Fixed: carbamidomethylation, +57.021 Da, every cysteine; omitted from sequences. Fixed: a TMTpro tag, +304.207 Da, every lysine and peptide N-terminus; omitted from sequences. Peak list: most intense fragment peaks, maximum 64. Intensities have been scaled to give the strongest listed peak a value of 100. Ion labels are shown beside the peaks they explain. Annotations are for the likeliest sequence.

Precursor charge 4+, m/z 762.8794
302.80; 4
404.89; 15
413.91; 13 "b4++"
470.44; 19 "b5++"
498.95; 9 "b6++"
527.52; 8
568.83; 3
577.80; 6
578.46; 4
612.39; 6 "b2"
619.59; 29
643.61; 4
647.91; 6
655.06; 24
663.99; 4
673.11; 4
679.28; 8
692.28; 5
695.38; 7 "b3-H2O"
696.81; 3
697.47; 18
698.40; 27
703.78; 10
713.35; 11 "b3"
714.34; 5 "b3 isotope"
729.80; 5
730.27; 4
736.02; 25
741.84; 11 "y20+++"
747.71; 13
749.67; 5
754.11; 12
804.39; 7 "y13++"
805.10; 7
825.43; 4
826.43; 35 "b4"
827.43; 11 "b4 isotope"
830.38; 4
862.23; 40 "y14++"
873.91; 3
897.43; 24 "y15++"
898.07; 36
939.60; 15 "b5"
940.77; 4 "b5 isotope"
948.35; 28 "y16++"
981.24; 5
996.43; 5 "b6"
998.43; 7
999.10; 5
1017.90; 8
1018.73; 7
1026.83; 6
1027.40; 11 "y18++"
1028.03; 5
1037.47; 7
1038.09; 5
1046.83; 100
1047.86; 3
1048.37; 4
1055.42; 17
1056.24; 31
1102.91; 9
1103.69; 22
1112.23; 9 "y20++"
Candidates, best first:
1) FCTLLGGTTADAMCPILEFEADRR (confidence 0.90)
Molecular formula: C125[13C]7H211N33[15N]2O41S3; Mass error: +1.5 ppm; Bonds covered: 9 of 23; Taxon: Mus musculus; Neutral mass: 3047.488 Da; Residues whose order the peaks leave open: F1-C2, G7-T8, A12-R24

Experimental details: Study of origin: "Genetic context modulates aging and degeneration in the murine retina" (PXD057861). The sample was taken from Mus musculus. The protein sample was treated with trypsin for digestion. Fragmentation by CID; spectra measured on Orbitrap Eclipse. Fragments were measured at unit resolution, so match them within 0.5 m/z.